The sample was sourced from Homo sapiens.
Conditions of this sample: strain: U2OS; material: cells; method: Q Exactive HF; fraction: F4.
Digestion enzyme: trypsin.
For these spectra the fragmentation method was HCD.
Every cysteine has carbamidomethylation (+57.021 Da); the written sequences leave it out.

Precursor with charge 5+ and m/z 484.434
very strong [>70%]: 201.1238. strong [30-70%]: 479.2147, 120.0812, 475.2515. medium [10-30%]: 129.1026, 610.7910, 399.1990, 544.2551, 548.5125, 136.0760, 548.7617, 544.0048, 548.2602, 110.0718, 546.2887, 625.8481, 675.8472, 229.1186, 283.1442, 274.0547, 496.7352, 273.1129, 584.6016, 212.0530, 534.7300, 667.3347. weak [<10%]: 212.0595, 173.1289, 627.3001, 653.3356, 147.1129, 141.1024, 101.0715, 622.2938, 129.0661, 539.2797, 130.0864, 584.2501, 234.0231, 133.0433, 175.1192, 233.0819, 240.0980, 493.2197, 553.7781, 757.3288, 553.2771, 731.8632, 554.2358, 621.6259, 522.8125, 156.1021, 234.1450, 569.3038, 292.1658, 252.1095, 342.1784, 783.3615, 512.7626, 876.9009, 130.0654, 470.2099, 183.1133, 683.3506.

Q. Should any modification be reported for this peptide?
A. Nope.

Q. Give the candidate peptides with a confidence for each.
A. DIFYKPFHGDIQCGGHAPGSSK, very high

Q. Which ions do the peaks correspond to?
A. {"201.1238": "a2", "479.2147": "y10++", "120.0812": "immonium F", "475.2515": "y5", "129.1026": "y1-H2O", "610.7910": "b10++", "399.1990": "y9++", "136.0760": "immonium Y", "110.0718": "immonium H", "546.2887": "y6", "229.1186": "b2", "584.6016": "y17+++", "534.7300": "y11-NH3++", "627.3001": "y18+++", "147.1129": "y1", "101.0715": "immonium Q", "130.0864": "y1-NH3", "133.0433": "immonium C(cam)", "553.7781": "b9++ 13C", "553.2771": "b9++", "554.2358": "int PFHGD", "234.1450": "y2", "292.1658": "int YK", "252.1095": "int GGH", "342.1784": "y7++", "470.2099": "y10-H2O++", "683.3506": "y7"}

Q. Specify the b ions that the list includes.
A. b2, b9 and b10.

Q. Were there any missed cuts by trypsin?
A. No site was missed.